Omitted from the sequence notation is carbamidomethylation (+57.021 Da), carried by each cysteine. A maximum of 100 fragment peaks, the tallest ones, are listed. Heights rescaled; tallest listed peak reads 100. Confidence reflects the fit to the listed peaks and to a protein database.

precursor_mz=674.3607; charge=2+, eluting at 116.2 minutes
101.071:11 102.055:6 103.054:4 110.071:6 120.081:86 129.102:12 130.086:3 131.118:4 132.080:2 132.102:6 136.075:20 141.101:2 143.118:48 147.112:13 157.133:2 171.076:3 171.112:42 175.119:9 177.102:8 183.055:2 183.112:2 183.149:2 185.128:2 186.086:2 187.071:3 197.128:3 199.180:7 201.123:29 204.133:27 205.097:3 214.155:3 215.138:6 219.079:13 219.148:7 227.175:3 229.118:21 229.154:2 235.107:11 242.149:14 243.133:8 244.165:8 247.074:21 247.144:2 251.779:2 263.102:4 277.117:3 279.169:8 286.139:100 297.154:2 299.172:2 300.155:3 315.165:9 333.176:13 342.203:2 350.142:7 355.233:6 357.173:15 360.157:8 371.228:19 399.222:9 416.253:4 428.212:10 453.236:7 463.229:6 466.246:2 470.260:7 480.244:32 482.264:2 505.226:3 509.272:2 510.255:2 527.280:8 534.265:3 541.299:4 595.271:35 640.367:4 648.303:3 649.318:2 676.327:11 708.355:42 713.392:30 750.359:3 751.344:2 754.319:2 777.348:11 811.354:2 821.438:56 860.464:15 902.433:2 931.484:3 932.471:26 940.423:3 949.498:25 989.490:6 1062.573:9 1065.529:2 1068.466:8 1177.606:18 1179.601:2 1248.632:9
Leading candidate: VADLQLIDFEGK
Estimated confidence: secure, 99%
Alternatives: n/a
Molecular formula: C61H98N14O20
Matched intensity: 72%
Backbone bonds with an ion: 11 of 11
Protein's organism: Homo sapiens
Residues the ladder does not order: none
Matched peaks: 147.112 y1, 204.133 y2, 333.176 y3, 480.244 y4, 595.271 y5, 708.355 y6, 821.438 y7, 949.498 y8, 1062.573 y9, 1177.606 y10, 1248.632 y11, 171.112 b2, 286.139 b3, 399.222 b4, 527.280 b5, 640.367 b6, 129.102 y1-H2O, 130.086 y1-NH3, 315.165 y3-H2O, 931.484 y8-H2O, 932.471 y8-NH3, 466.246 y8-H2O++, 509.272 b5-H2O, 510.255 b5-NH3, 143.118 a2, 371.228 a4, 187.071 internal AD, 199.180 internal LI-CO, 201.123 internal DL-CO, 214.155 internal LQ-CO, 227.175 internal LI, 229.118 internal DL, 235.107 internal DF-CO, 242.149 internal LQ, 263.102 internal DF, 277.117 internal FE, 300.155 internal ADL, 342.203 internal LID, 355.233 internal LQL, 357.173 internal DLQ, 428.212 internal ADLQ, 470.260 internal DLQL, 505.226 internal IDFE, 101.071 imm Q, 102.055 imm E, 120.081 imm F

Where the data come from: Source organism: Homo sapiens. Experimental condition: strain: K562; treatment: none (nuclear proteome); extract: nuclear extract, FASP digest; method: label-free, SAX fractionation; fraction: SAX pH 3. Ions fragmented via HCD.